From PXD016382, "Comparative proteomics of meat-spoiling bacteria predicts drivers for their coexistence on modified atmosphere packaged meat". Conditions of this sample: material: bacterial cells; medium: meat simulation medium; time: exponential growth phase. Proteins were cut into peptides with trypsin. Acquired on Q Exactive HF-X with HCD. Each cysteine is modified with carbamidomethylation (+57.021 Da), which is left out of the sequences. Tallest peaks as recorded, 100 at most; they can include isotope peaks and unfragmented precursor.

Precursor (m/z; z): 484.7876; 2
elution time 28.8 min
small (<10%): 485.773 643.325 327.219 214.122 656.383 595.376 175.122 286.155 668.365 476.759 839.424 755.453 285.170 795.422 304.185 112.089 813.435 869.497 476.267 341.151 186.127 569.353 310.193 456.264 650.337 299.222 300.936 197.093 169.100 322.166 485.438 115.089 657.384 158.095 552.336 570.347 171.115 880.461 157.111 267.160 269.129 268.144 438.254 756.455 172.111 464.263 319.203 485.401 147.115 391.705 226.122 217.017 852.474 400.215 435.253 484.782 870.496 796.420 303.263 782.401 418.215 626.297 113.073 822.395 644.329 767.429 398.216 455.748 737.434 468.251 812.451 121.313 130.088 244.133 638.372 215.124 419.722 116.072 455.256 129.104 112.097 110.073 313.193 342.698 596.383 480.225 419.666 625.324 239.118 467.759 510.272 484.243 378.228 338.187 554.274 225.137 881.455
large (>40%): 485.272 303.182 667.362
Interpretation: VNVSIHTAK
Match probability: 90%
Not ruled out: none
Mods: none
Error: +16.1 ppm
Matched intensity: 7%
Backbone bonds with an ion: 7 of 8
Neutral mass: 967.561 Da
Order not fixed by the main ion series: T7-A8
Matched peaks: 110.073 imm(H), 129.104 y1-H2O, 130.088 y1-NH3, 147.115 y1, 186.127 a2, 197.093 b2-NH3, 214.122 b2, 215.124 b2 iso1, 313.193 b3, 319.203 y3, 378.228 y7^2+, 435.253 y8^2+, 438.254 y4-H2O, 456.264 y4, 569.353 y5, 638.372 y6-H2O, 656.383 y6, 657.384 y6 iso1, 755.453 y7, 756.455 y7 iso1, 852.474 y8-NH3, 869.497 y8, 870.496 y8 iso1